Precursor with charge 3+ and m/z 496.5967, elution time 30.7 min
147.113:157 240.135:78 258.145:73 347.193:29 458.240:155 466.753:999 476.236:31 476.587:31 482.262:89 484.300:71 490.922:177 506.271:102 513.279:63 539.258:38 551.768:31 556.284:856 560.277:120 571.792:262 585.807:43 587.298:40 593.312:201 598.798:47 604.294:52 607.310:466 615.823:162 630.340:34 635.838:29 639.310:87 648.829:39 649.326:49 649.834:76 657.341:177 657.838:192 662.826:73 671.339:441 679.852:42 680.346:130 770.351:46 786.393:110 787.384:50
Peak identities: y1+ +K at 147.113, y8++ at 466.753, b4+ at 556.284, b8++ at 506.271, b9++ +M at 571.792, b10++ +A at 607.310, b11++ +Q at 671.339, y2-NH3+ at 258.145, y8-NH3++ at 458.240, y10-H2O++ at 593.312, y11-H2O++ at 657.341, y11-NH3++ at 657.838, b4-NH3+ at 539.258, b10-NH3++ at 598.798, b11-NH3++ at 662.826, precursor-NH3+++ at 490.922
Leading candidate: (carb)-LQRDVREAMAQK, probability 40%

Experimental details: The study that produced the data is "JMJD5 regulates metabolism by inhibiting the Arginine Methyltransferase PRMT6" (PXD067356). Organisms in this study: Homo sapiens and Mus musculus. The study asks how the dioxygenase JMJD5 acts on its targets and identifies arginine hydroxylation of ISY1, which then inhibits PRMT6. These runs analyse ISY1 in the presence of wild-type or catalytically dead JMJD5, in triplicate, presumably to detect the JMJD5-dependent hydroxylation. Conditions of this sample: genotype: JMJD5 catalytically dead mutant. Cleaved with trypsin. Spectra from Orbitrap Fusion Lumos, fragmentation method HCD.